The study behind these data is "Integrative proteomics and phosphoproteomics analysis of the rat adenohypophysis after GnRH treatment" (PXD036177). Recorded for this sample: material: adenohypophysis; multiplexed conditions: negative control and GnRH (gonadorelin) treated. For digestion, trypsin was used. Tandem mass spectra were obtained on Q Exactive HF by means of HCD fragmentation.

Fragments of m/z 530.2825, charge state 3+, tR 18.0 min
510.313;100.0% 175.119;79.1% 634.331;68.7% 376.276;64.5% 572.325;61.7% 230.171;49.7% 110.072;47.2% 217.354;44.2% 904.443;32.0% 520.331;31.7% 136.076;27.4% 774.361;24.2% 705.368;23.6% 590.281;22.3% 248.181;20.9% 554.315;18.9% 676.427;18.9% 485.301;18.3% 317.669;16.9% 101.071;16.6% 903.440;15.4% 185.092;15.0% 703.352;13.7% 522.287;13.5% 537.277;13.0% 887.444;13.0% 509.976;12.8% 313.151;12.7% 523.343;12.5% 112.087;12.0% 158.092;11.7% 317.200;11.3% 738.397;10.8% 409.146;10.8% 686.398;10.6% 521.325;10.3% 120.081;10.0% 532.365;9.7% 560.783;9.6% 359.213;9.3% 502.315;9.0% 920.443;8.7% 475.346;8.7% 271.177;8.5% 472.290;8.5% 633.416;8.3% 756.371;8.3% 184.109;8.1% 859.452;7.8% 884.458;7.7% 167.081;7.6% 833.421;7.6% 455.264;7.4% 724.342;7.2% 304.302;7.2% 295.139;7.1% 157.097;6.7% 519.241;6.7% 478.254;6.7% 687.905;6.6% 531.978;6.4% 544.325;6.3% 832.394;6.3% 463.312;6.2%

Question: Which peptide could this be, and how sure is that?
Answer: (+229.16)-SPASPSQAPYAQR - almost certain, 99%

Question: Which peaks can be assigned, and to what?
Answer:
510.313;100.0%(n/a) 175.119;79.1%(y1) 634.331;68.7%(y5) 376.276;64.5%(n/a) 572.325;61.7%(b4) 230.171;49.7%(tag ion) 110.072;47.2%(n/a) 217.354;44.2%(n/a) 904.443;32.0%(n/a) 520.331;31.7%(n/a) 136.076;27.4%(imm(Y)) 774.361;24.2%(n/a) 705.368;23.6%(y6) 590.281;22.3%(n/a) 248.181;20.9%(n/a) 554.315;18.9%(b4-H2O) 676.427;18.9%(n/a) 485.301;18.3%(b3) 317.669;16.9%(y5 2+) 101.071;16.6%(imm(Q)) 903.440;15.4%(y8-NH3) 185.092;15.0%(n/a) 703.352;13.7%(n/a) 522.287;13.5%(n/a) 537.277;13.0%(y4) 887.444;13.0%(n/a) 509.976;12.8%(n/a) 313.151;12.7%(internal-PSQ) 523.343;12.5%(n/a) 112.087;12.0%(imm(R-NH3)) 158.092;11.7%(y1-NH3) 317.200;11.3%(b1) 738.397;10.8%(b6-H2O) 409.146;10.8%(n/a) 686.398;10.6%(n/a) 521.325;10.3%(n/a) 120.081;10.0%(n/a) 532.365;9.7%(n/a) 560.783;9.6%(n/a) 359.213;9.3%(n/a) 502.315;9.0%(n/a) 920.443;8.7%(y8) 475.346;8.7%(n/a) 271.177;8.5%(n/a) 472.290;8.5%(n/a) 633.416;8.3%(n/a) 756.371;8.3%(n/a) 184.109;8.1%(n/a) 859.452;7.8%(n/a) 884.458;7.7%(b7) 167.081;7.6%(n/a) 833.421;7.6%(y7) 455.264;7.4%(n/a) 724.342;7.2%(n/a) 304.302;7.2%(n/a) 295.139;7.1%(internal-PSQ-H2O) 157.097;6.7%(n/a) 519.241;6.7%(n/a) 478.254;6.7%(n/a) 687.905;6.6%(n/a) 531.978;6.4%(n/a) 544.325;6.3%(a4) 832.394;6.3%(n/a) 463.312;6.2%(n/a)